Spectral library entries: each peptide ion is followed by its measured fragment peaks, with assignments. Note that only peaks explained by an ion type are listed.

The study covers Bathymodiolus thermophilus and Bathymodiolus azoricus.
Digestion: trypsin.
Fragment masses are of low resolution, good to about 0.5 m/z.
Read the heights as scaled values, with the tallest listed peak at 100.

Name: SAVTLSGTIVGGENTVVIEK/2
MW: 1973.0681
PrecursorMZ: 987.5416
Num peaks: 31
389.3 31 y3+
488.5 16 y4+
699.5 14 b8-H2O+
717.5 15 b8+
802.5 13 y7+
812.5 25 b9-H2O+
908.7 9 y18++
911.7 37 b10-H2O+
912.6 11 b10-H2O+ iso1
929.5 27 b10+
968.7 24 b11-H2O+
969.5 16 b11-H2O+ iso1
978.6 10 prec-H2O++
1045.6 100 y10+
1046.6 41 y10+ iso1
1126.7 14 y11-H2O+
1127.8 9 y11-H2O+ iso1
1144.6 97 y11+
1145.6 30 y11+ iso1
1172.7 12 b13+
1257.8 23 y12+
1258.9 11 y12+ iso1
1416.0 28 y14+
1468.8 10 b16-H2O+
1485.8 9 y15-NH3+
1486.9 14 b16+
1502.8 24 y15+
1503.9 10 y15+ iso1
1568.0 16 b17-H2O+
1585.8 21 b17+
1699.1 16 b18+
Estimated probability: 0.99

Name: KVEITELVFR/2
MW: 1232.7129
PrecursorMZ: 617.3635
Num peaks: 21
322.4 10 y2+
339.3 8 b3-H2O+
357.4 6 b3+
421.4 9 y3+
442.4 7 a4+
470.5 15 b4+
534.4 15 y4+
544.4 10 y9-H2O++
571.5 7 b5+
608.7 80 prec-H2O++
663.4 17 y5+
700.3 7 b6+
764.5 75 y6+
765.5 29 y6+ iso1
877.6 41 y7+
878.5 17 y7+ iso1
912.6 9 b8+
1006.6 100 y8+
1007.6 51 y8+ iso1
1105.7 70 y9+
1106.7 36 y9+ iso1
Estimated probability: 0.99